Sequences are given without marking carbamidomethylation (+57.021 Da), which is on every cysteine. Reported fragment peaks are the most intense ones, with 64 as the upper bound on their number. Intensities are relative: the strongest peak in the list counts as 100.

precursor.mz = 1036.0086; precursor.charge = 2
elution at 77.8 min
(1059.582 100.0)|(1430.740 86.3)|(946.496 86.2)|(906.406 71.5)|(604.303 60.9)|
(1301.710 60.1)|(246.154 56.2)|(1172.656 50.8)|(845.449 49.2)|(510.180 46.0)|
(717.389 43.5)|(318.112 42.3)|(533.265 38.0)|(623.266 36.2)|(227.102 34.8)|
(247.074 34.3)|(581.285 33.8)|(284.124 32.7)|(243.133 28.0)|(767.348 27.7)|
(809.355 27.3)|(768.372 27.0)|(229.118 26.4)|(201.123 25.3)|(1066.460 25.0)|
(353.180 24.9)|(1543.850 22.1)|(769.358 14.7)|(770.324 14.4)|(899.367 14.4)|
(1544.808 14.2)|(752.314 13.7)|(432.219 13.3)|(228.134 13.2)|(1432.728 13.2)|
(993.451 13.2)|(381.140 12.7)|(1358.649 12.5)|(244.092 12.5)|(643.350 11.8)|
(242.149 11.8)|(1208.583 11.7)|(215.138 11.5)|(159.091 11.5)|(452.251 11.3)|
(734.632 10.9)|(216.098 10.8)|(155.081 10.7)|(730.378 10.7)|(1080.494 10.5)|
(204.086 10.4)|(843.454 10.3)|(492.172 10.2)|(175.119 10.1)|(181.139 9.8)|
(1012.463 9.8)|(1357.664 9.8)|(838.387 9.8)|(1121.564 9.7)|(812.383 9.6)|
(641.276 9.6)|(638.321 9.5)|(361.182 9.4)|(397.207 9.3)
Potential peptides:
  EDGPELEEILTQLATADAR 0.99
Mods: none
Calculated monoisotopic mass: 2070.0117 Da
Error: -4.4 ppm
Intensity explained: 61%
From protein: Dipeptidyl peptidase 3 (DPP3, Q9NY33)
Location: 706-724
Taxon: Homo sapiens
Residues whose order the peaks leave open: E1-E5
Peaks accounted for: y10 = 1059.582, y13 = 1430.740, y9 = 946.496, y6 = 604.303, y12 = 1301.710, y2 = 246.154, y11 = 1172.656, y8 = 845.449, b5-H2O = 510.180, y7 = 717.389, y5 = 533.265, b6-H2O = 623.266, PE internal = 227.102, GPE internal = 284.124, EL internal = 243.133, y14 = 1543.850, b7 = 770.324, b8 = 899.367, b7-H2O = 752.314, y4 = 432.219, b4-H2O = 381.140, QL internal = 242.149, b11-H2O = 1208.583, LT internal = 215.138, GP internal = 155.081, y1 = 175.119, b9 = 1012.463, b6 = 641.276, y3 = 361.182, GPEL internal = 397.207

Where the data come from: Organism(s): Homo sapiens. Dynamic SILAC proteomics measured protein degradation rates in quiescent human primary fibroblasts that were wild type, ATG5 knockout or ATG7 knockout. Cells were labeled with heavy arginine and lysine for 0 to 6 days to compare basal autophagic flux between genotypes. Conditions of this sample: strain: HCA2-hTert; material: primary fibroblasts; genotype: ATG5 knockout; treatment: heavy SILAC labeling (13C6 Arg, 13C6 Lys); time: 4 days of labeling; medium: SILAC MEM with 15% dialyzed FBS; setting: confluent quiescent culture; fraction: 4. The technique used to fragment the peptides was HCD.